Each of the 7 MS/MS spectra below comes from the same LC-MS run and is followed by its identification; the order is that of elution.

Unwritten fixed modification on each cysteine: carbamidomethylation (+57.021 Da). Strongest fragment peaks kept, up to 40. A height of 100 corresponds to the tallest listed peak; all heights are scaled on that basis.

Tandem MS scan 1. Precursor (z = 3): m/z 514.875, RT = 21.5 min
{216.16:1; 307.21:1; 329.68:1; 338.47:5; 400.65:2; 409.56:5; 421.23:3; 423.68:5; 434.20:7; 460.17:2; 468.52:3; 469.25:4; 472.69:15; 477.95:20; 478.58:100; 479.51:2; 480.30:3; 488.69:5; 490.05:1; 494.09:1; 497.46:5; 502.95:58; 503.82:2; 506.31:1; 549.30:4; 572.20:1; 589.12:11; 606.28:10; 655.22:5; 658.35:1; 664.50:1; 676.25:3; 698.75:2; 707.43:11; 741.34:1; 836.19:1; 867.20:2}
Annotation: y8^2+ (477.95), y6 (707.43), b5 (589.12), y5 (606.28), y7^2+ (434.20), b9-H2O^2+ (488.69), y4 (549.30), b6 (676.25), y3 (421.23)
Ranking:
  NTCNVSCTGQNCK: near certain, 99%

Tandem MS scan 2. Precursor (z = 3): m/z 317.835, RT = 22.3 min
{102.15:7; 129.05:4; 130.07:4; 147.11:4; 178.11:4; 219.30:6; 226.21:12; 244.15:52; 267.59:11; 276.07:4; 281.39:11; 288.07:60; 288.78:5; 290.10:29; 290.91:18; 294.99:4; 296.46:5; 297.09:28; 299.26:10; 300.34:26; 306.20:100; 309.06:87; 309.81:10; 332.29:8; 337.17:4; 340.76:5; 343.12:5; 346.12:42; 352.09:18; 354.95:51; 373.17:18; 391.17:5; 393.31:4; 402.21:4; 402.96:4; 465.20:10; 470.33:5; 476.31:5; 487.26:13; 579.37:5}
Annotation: y2 (244.15), b6^2+ (354.95), b5^2+ (290.10), b3 (352.09), y3 (373.17), y2-H2O (226.21), b5-H2O^2+ (281.39), b5 (579.37), y1-NH3 (130.07), y1-H2O (129.05), y1 (147.11)
Ranking:
  YTSRAEPK: very likely, 95%

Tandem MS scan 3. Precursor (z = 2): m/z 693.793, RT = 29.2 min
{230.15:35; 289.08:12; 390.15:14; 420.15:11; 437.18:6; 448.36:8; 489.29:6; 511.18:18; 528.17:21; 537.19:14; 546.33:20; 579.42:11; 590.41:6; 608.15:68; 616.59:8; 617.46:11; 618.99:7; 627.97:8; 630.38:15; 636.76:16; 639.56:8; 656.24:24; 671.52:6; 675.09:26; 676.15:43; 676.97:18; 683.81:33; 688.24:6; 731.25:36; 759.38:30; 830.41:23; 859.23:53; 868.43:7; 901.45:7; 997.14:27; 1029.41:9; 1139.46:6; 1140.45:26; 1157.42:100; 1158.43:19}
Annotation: b10 (1157.42), y10^2+ (608.15), y7 (859.23), y6 (731.25), y2 (230.15), b10-NH3 (1140.45), b6 (656.24), b5 (528.17), b10 M+1 (1158.43), b5-NH3 (511.18), y11^2+ (636.76), y3 (390.15), b10^2+ (579.42), b11^2+ or y11-H2O^2+ (627.97), b8 (868.43), b10-H2O (1139.46)
Ranking:
  NGPCVKPDECPN: near certain, 99%

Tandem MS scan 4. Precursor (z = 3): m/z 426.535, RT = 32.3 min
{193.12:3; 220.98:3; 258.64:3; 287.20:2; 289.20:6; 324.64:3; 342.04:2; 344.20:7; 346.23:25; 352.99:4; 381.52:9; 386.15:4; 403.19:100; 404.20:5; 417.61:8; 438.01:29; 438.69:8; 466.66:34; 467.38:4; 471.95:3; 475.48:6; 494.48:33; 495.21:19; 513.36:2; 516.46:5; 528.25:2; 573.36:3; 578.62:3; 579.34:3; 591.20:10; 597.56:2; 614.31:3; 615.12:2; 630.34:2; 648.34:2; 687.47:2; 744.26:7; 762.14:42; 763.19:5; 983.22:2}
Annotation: y4 (403.19), b11^2+ (466.66), b10^2+ (438.01), y3 (346.23), b12^2+ (495.21), b6 (591.20), b9^2+ (381.52), y2 (289.20), y4 M+1 (404.20), y5 (516.46), y4-NH3 (386.15), y5^2+ (258.64), y6 (573.36), b7^2+ (324.64), y12-H2O^2+ (513.36), y6^2+ (287.20), y7 (630.34), b7 (648.34), y8 (687.47)
Ranking:
  SM(ox)ADAVGGGLGGNR: near certain, 99%

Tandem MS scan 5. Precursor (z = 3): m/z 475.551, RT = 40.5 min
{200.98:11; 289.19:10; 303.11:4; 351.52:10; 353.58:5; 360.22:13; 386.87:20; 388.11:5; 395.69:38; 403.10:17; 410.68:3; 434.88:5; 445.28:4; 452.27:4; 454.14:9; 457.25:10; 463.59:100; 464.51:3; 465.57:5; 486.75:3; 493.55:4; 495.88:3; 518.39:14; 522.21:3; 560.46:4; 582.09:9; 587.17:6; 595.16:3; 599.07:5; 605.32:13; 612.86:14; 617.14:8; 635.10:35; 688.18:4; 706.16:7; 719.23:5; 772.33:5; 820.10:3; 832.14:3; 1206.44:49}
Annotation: y8^2+ (395.69), b6 (635.10), y8-H2O^2+ (386.87), y4 (403.10), y12^2+ (612.86), y5 (518.39), y6 (605.32), y7^2+ (360.22), b2 (200.98), y7-NH3^2+ or y7-H2O^2+ (351.52), b9^2+ (454.14), b7 (706.16), y6-H2O (587.17), y8-H2O (772.33), y7 (719.23), b7^2+ (353.58), y6^2+ (303.11), y9^2+ (452.27), b7-H2O (688.18), b9-H2O^2+ (445.28), y10^2+ (495.88), b8^2+ (410.68), b8 (820.10), b5 (522.21), y10-H2O^2+ (486.75)
Ranking:
  AESFSIANSDGNGR: near certain, 99%

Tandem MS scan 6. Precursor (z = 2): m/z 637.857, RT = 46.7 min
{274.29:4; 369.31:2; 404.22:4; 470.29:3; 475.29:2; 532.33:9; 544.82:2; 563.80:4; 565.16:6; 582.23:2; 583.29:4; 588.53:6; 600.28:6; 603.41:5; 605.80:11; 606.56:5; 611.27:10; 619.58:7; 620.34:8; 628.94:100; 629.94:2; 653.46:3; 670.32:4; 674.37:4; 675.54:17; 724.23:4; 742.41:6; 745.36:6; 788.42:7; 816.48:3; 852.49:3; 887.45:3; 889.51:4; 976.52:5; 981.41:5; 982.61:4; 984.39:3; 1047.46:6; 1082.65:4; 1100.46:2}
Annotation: precursor-H2O^2+ (628.94), y6 (675.54), y7 (788.42), b6 (600.28), y9 (976.52), b11-H2O (1082.65), b7-NH3 (670.32), y8 (889.51), b6-NH3 (583.29), y2 (274.29), b10-NH3 (984.39), b5-NH3 (470.29), b6-H2O (582.23), b11 (1100.46)
Ranking:
  QVASTLSSNLVR: near certain, 99%

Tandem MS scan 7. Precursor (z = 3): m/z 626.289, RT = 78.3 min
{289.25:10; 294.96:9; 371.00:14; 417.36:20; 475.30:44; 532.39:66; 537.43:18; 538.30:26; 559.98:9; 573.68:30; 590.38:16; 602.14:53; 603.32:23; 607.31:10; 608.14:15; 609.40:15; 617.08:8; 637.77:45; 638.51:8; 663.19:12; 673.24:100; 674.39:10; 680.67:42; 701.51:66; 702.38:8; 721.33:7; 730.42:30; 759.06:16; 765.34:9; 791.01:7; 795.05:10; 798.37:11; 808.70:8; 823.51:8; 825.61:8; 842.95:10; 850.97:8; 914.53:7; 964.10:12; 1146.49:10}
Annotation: b18^2+ (673.24), y6 (532.39), b16^2+ (602.14), b17^2+ (637.77), y5 (475.30), b15^2+ (573.68), b20^2+ (730.42), b14^2+ (538.30), y16^2+ (608.14), b8 (663.19), b23-H2O^2+ (842.95), y3 (289.25), b15 (1146.49), b21^2+ (795.05), b22^2+ (823.51), b20-H2O^2+ (721.33)
Ranking:
  GYGGEGAAGAAAAAAGAAGGEGGR: very likely, 90%

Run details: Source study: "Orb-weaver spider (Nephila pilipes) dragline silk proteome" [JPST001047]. The specimen is from Nephila pilipes. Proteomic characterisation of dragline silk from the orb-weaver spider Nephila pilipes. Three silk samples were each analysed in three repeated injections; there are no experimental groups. Conditions of this sample: material: dragline silk. The sample was digested using trypsin. Data acquired on LTQ Orbitrap. Fragments were measured at unit resolution, so match them within 0.5 m/z.